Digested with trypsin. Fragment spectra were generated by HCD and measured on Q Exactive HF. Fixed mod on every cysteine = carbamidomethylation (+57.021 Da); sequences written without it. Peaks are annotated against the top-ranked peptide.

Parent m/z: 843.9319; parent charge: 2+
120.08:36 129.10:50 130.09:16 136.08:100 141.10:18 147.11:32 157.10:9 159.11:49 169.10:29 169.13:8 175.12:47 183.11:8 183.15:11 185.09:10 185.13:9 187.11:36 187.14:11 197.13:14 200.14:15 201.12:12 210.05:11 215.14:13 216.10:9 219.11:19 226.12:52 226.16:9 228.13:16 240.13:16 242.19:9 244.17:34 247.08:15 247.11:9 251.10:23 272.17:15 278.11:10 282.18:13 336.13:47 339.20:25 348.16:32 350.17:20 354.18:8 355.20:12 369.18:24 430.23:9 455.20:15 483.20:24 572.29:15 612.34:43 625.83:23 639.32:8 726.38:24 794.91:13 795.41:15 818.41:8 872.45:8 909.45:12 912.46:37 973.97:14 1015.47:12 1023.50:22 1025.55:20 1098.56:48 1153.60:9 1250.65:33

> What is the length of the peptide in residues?
Number of residues: 15.

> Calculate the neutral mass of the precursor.
The calculation (m/z − 1.00728) × 2 returns 1685.849 Da.

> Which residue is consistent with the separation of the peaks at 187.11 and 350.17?
The match is tyrosine (Y): gap 163.06, residue mass 163.06.

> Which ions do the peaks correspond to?
y1 +K (147.11) | y2 +P (244.17) | y6 (612.34) | y7 +N (726.38) | y8 +W (912.46) | y9 +I (1025.55) | y10 +Q (1153.60) | y11 +P (1250.65) | y11^2 (625.83) | b2 +SV (187.11) | b3 +Y (350.17) | y1-H2O (129.10) | y1-NH3 (130.09) | y2-H2O (226.16) | y3-H2O (355.20) | b2-H2O (169.10) | a2 (159.11) | int PAA (240.13) | int PQI (339.20) | int YSP (348.16) | int NPAA (354.18) | int PAAE (369.18) | int PQIWN (639.32) | imm. Y (136.08)

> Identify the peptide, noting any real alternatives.
- SVYSPQIWNPAAEPK (0.99)